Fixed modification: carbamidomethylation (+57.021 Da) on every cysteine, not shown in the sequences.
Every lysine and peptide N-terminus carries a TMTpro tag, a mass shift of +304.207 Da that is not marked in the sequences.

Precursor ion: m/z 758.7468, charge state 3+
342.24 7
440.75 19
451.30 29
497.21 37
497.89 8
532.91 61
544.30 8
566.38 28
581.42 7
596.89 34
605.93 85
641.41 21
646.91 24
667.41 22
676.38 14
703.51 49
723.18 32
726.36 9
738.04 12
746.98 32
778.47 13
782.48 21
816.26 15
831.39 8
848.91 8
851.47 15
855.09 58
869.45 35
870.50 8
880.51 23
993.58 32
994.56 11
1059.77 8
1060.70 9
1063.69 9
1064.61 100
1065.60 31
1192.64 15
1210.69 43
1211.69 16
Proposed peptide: GNSIFGLAPMLSDTDK - firm, 99%
Mods: only the fixed ones; Calculated monoisotopic mass: 2273.2223 Da; Precursor error: -1.6 ppm; Matched intensity: 81%; Bonds covered: 12 of 15; Species: Homo sapiens; Observed mass: 2273.219 Da; Order not shown by the fragments: G1-I4
Peak identities:
b6²⁺ 440.75
y1 451.30
b8²⁺ 532.91
y2 566.38
b9²⁺ 581.42
y8²⁺ 605.93
y9²⁺ 641.41
b10²⁺ 646.91
y3 667.41
b4 676.38
b11²⁺ 703.51
y11²⁺ 726.36
b12-H2O²⁺ 738.04
b12²⁺ 746.98
y4 782.48
y5-H2O 851.47
b14²⁺ 855.09
y5 869.45
y5 isotope 870.50
b6 880.51
b7 993.58
b7 isotope 994.56
b8 1064.61
b8 isotope 1065.60
y8-H2O 1192.64
y8 1210.69
y8 isotope 1211.69

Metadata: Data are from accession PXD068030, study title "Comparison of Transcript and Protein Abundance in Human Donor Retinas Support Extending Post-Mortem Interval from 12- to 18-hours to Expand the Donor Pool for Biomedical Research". Organism(s): Homo sapiens. Retina punches were lysed in SDS/TEAB by bead beating and sonication, then S-Trap trypsin digested and TMTpro 16-plex labelled. The mixture was split into 20 online high-pH fractions, then run on low-pH 140-min RP LC on an Orbitrap Eclipse with SPS-MS3. Sample conditions: material: retina (macular punch inferior to fovea); mixed in multiplex: post-mortem interval 12 h and 18 h, 7 donors; fraction: high pH fraction 32% acetonitrile. Protein cleavage by trypsin. Data were collected with CID fragmentation on Orbitrap Eclipse. Fragment tolerance: 0.5 m/z.